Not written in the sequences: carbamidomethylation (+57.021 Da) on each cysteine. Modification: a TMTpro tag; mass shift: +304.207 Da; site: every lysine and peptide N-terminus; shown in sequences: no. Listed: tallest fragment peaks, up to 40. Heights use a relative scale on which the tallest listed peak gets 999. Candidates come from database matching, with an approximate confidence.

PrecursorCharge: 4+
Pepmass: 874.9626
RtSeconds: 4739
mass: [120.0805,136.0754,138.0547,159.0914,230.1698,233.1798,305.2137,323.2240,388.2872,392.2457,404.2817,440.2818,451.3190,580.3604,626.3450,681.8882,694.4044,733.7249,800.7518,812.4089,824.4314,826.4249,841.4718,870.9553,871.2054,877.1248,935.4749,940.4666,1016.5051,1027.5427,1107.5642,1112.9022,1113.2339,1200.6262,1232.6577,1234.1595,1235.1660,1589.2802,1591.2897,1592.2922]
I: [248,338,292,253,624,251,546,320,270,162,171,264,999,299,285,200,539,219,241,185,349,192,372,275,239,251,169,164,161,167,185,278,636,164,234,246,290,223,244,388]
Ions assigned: 120.0805 imm F; 136.0754 imm Y; 159.0914 imm W; 305.2137 whole tag; 392.2457 b(1); 451.3190 y(1); 580.3604 y(2); 694.4044 y(3); 733.7249 b(13)+++; 812.4089 b(4); 826.4249 b(11)++; 841.4718 y(4); 940.4666 b(5); 1027.5427 y(5); 1107.5642 b(7)-NH3
Top hit: SQYEQLAEQNRKDAEAWFNEK (almost certain)
Chemical formula: C136[13C]21H241N35[15N]6O48 | Precursor mass error: +0.2 ppm | Bonds covered: 10 of 20 | Taxon: Homo sapiens

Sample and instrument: Species sampled: Homo sapiens. Enzyme: trypsin. Peptides were fragmented with HCD and the spectra were recorded on Orbitrap Exploris 480.